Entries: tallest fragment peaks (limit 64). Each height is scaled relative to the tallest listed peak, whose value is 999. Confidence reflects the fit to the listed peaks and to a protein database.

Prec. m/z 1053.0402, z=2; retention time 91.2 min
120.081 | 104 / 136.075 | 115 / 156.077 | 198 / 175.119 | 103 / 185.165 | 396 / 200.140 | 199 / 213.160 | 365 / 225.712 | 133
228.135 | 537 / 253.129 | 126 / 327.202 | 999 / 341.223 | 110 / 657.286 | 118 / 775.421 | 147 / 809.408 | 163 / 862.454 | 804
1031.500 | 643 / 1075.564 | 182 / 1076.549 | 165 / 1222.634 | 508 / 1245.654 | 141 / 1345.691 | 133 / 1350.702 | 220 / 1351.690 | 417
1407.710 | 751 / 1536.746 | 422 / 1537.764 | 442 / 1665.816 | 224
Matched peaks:
- 120.08: F immonium
- 185.17: a2
- 200.14: LN-CO internal
- 213.16: b2
- 228.14: LN internal
- 327.20: b3
- 775.42: y7
- 862.45: y8
- 1075.56: y10
- 1222.63: y11
- 1350.70: y13
- 1407.71: y14
- 1536.75: y15
- 1665.82: y16
Leading candidate: VLNLEEGGAFNVSSAEDILK (99%)
Formula: C92H149N23O33 | Monoisotopic mass: 2104.0688 Da | Mass error: -1.4 ppm | Share of listed intensity explained: 66% | Bonds covered: 10 of 19 | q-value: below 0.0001 | Organism: Solanum lycopersicum | Observed mass: 2104.066 Da

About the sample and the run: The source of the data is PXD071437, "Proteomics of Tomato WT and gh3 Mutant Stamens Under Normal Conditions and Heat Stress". Origin (species): Solanum lycopersicum. Sample details: strain: Micro-Tom; material: stamens from 10 mm floral buds. For digestion, trypsin was used. Instrument used: Q Exactive.